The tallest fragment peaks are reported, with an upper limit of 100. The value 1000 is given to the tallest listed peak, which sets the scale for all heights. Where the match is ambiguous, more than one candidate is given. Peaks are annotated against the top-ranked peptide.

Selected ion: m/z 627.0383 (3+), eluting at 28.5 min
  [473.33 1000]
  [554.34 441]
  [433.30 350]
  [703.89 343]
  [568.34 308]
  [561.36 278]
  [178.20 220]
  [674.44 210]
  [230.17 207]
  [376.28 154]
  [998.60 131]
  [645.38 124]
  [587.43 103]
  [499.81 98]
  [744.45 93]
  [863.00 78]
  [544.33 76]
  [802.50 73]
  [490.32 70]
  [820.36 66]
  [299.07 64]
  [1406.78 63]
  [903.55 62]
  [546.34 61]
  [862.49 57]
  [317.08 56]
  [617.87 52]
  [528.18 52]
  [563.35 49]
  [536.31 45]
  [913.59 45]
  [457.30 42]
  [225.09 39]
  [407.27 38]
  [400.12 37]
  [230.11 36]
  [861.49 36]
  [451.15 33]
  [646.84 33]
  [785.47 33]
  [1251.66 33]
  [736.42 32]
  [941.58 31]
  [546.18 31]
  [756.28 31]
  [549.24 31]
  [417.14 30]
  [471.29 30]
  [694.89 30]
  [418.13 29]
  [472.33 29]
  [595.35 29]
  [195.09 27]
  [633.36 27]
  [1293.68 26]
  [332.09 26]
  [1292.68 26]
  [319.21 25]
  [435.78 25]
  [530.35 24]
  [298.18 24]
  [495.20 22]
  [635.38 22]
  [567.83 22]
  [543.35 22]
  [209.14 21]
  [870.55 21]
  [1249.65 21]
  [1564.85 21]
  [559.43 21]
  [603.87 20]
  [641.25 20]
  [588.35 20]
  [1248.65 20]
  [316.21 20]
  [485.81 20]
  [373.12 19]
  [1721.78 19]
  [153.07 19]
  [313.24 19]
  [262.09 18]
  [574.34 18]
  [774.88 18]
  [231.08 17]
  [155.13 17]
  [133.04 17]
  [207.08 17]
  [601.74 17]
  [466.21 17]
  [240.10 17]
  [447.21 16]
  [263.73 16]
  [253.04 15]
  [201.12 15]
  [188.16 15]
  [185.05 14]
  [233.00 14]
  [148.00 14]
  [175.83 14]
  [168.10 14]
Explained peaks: 376.28 -> y_1; 473.33 -> y_2; 588.35 -> y_3; 645.38 -> y_4; 744.45 -> y_5; 1292.68 -> y_11; 646.84 -> y_11²⁺; 587.43 -> b_1; 407.27 -> b_3²⁺; 870.55 -> b_4; 435.78 -> b_4²⁺; 941.58 -> b_5; 471.29 -> b_5²⁺; 998.60 -> b_6; 499.81 -> b_6²⁺; 568.34 -> b_7²⁺; 617.87 -> b_8²⁺; 1406.78 -> b_10; 703.89 -> b_10²⁺; 694.89 -> b_10-H2O²⁺; 559.43 -> a_1; 913.59 -> a_5; 195.09 -> int GH; 549.24 -> int PEGAGH; 230.17 -> tag ion; 1293.68 -> y_11+i
Match: (tmt)-K(tmt)PEGAGHVGDPK(tmt) (prob. 99%)
Mods: a TMT 6/10/11-plex tag on the N-terminus, a TMT 6/10/11-plex tag on K1 and a TMT 6/10/11-plex tag on K12 | Calculated monoisotopic mass: 1878.0932 Da | Precursor error: -0.1 ppm | Intensity explained: 46% | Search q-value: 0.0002 | Stretches of unproven order: P2-E3

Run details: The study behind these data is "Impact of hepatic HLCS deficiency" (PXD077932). Organism of origin: Mus musculus. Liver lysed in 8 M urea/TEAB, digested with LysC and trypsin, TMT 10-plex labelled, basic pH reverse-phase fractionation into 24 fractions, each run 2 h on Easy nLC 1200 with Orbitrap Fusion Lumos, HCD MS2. Experimental condition: run type: fraction series; material: liver; genotype: Hlcs floxed; time: 24 h fasted; tmt mix: eGFP-injected control and iCre-injected Hlcs liver knockout; fraction: 6. The digest was prepared with trypsin. Mass spectrometer Orbitrap Fusion Lumos, fragmentation HCD.